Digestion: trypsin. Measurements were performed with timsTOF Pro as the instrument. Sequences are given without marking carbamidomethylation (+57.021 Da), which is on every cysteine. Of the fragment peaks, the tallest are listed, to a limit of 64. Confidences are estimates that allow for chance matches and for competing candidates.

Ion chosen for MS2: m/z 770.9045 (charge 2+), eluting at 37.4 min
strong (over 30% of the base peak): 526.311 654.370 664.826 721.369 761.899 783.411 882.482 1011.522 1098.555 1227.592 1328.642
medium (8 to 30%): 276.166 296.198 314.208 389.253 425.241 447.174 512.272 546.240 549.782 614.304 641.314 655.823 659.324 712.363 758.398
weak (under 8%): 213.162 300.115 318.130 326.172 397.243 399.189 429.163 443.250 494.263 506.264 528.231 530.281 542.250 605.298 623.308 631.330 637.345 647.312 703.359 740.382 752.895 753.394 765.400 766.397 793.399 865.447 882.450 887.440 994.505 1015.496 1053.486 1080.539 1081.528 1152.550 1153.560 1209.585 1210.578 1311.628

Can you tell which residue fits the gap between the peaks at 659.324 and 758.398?
The gap comes to 99.074. The residue that fits is valine (V), residue mass 99.068.

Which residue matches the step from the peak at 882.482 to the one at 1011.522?
Taking the difference yields 129.040, in agreement with glutamate (E), residue mass 129.043.

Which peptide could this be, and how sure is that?
VLTESEVEQHLTR [0.99]

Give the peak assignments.
- y11^2, 664.826
- y6, 783.411
- y7, 882.482
- y9, 1098.555
- y5, 654.370
- y4, 526.311
- y11, 1328.642
- y12^2, 721.369
- p-H2O^2, 761.899
- y8, 1011.522
- y10, 1227.592
- y10^2, 614.304
- b6, 659.324
- b6-H2O, 641.314
- y3, 389.253
- b3, 314.208
- y9^2, 549.782
- y11-H2O^2, 655.823
- b7, 758.398
- y2, 276.166
- b4-H2O, 425.241
- b5-H2O, 512.272
- int TESE, 447.174
- y12-H2O^2, 712.363
- b3-H2O, 296.198
- b4, 443.250
- y10-H2O^2, 605.298
- b7-H2O, 740.382
- int TES, 318.130
- y7-NH3, 865.447
- b2, 213.162
- b8, 887.440
- y9-H2O, 1080.539
- y10-NH3, 1210.578
- y9-NH3, 1081.528
- y5-NH3, 637.345
- b10 M+1, 1153.560
- y6-H2O, 765.400
- b10, 1152.550
- b5, 530.281
- y11-NH3, 1311.628
- y8-NH3, 994.505
- y8^2, 506.264
- y10-H2O, 1209.585
- a6, 631.330
- b9, 1015.496

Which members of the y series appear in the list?
y2, y3, y4, y5, y6, y7, y8, y9, y10, y11 and y12.